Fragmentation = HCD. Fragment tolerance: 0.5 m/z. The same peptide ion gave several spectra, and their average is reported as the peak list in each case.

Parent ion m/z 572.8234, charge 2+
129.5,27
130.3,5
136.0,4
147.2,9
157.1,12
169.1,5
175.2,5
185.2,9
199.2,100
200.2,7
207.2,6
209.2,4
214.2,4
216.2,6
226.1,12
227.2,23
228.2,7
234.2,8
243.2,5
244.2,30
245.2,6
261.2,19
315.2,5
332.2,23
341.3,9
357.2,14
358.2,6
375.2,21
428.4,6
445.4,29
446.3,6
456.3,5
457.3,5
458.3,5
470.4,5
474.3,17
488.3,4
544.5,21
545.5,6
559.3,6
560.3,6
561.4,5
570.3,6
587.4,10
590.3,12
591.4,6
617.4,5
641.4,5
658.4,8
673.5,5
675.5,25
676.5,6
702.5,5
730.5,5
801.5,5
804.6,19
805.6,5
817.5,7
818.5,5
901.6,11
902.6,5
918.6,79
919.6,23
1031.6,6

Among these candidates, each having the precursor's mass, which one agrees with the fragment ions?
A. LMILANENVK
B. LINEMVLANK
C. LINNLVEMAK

Candidate B, LINEMVLANK.

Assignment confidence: very strong
Peak identities: y1 = 147.2, a2 = 199.2, b2-H2O = 209.2, b2 = 227.2, y2-H2O = 243.2, y2-NH3 = 244.2, y2 = 261.2, y3-NH3 = 315.2, y3 = 332.2, b3 = 341.3, y4-NH3 = 428.4, y4 = 445.4, y4 13C = 446.3, b4 = 470.4, y5 = 544.5, y5 13C = 545.5, y6-NH3 = 658.4, y6 = 675.5, y6 13C = 676.5, y7 = 804.6, y7 13C = 805.6, y8-NH3 = 901.6, y8-NH3 13C = 902.6, y8 = 918.6, y8 13C = 919.6, y9 = 1031.6